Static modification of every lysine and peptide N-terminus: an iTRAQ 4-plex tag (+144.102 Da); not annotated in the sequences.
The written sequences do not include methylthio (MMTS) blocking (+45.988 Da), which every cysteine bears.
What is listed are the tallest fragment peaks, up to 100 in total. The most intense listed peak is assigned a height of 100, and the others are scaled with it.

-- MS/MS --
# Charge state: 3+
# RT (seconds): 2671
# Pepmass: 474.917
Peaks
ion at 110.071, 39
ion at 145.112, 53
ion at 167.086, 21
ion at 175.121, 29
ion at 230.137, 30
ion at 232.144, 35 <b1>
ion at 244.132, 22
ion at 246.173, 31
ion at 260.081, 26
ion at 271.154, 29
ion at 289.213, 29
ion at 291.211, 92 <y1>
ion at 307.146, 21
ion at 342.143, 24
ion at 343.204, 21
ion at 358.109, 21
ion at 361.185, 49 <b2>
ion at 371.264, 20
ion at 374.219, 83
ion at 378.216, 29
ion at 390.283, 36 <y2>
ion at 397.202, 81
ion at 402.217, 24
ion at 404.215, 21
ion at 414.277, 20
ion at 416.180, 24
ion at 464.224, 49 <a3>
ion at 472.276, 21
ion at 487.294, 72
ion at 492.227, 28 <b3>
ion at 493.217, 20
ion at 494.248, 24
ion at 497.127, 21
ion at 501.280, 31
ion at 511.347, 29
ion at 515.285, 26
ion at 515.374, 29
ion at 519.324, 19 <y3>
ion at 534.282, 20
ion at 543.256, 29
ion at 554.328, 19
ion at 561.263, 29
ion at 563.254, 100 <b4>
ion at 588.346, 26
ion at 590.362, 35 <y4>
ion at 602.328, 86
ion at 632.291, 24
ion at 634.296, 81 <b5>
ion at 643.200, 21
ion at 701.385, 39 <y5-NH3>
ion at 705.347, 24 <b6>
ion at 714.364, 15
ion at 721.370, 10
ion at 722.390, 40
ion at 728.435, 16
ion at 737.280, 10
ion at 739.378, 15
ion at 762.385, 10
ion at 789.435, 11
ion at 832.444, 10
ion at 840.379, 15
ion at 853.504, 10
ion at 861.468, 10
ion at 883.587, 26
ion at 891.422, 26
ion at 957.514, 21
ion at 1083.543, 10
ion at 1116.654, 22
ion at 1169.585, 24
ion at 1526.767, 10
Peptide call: SEMAAAQAEVK [very high, 99%]
Formula: C54[13C]6H103N15[15N]2O20S; Species: Acidithiobacillus ferrooxidans; Precursor neutral mass: 1421.729 Da; Stretches of unproven order: none

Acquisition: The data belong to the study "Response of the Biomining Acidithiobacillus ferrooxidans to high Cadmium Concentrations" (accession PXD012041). Sample species: Acidithiobacillus ferrooxidans ATCC 53993. Experimental condition: strain: ATCC 53993; material: cells; itraq mix: control (114), adapted to 100 mM CdSO4 (115), 60 min shock in 75 mM CdSO4 (116). The peptides come from proteins digested with trypsin. The data come from TripleTOF 5600.